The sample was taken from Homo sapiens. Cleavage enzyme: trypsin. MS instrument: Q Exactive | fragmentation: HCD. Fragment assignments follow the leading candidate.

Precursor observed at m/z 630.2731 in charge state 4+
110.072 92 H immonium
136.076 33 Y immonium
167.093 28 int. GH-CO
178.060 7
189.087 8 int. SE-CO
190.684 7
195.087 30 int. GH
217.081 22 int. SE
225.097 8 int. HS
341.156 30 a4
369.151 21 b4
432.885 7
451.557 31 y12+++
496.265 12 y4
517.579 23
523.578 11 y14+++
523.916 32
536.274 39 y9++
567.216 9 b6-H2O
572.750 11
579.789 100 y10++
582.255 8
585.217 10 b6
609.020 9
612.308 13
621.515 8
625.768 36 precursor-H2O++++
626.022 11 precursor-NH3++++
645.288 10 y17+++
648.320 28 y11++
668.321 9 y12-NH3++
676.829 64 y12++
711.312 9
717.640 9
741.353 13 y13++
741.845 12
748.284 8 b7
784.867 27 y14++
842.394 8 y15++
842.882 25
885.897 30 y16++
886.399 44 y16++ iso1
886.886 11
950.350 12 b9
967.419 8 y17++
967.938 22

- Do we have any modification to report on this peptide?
  None.

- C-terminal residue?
  R (arginine).

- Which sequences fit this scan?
  SSGHSEYSDSEGHSGFSQRPHSR
Estimated confidence: almost certain, 99%

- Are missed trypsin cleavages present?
  None present.